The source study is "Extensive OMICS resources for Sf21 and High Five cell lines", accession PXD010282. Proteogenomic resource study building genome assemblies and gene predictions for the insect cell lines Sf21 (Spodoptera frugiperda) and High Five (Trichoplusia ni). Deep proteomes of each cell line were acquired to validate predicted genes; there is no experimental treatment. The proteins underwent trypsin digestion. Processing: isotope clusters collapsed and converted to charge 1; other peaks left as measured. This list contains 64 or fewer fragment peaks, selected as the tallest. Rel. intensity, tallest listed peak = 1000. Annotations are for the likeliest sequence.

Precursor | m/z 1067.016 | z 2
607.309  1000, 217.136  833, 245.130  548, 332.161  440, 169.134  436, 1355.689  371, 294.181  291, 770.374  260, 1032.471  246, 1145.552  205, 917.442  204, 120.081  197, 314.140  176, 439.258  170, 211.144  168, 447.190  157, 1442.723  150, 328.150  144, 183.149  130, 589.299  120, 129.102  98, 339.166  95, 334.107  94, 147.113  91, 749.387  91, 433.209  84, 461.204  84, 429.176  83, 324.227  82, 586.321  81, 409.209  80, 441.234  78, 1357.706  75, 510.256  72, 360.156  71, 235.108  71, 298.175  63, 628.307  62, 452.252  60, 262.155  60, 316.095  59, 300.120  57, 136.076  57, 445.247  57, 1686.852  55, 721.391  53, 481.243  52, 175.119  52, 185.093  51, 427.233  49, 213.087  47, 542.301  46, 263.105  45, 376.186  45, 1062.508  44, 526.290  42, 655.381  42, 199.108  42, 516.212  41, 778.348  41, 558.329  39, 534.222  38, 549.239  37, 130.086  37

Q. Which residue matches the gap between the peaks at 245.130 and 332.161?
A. Peak-to-peak difference 87.031; matches serine (S), residue mass 87.032.

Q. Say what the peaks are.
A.
147.113 → y1
294.181 → y2
409.209 → y3
510.256 → y4
607.309 → y5
770.374 → y6
917.442 → y7
1032.471 → y8
1145.552 → y9
1355.689 → y11
1442.723 → y12
1686.852 → y14
245.130 → b2
332.161 → b3
447.190 → b4
778.348 → b7
129.102 → y1-H2O
130.086 → y1-NH3
589.299 → y5-H2O
429.176 → b4-H2O
217.136 → a2
183.149 → int. PI-CO
185.093 → int. SP
199.108 → int. PT
211.144 → int. PI
213.087 → int. DP
235.108 → int. FS
263.105 → int. DF
298.175 → int. SPI
300.120 → int. SDP
314.140 → int. PTD
316.095 → int. MSD-H2O
324.227 → int. PII
334.107 → int. MSD
360.156 → int. DPF
376.186 → int. IDF
439.258 → int. PIID
445.247 → int. FSPI
461.204 → int. PTDF
542.301 → int. PFSPI
586.321 → int. PIIDF
655.381 → int. PFSPII
749.387 → int. PIIDFY
120.081 → immonium F
136.076 → immonium Y

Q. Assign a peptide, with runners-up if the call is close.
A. LMSDPFSPIIDFYPTDFK
Chance of being right: 0.99
Also possible: none close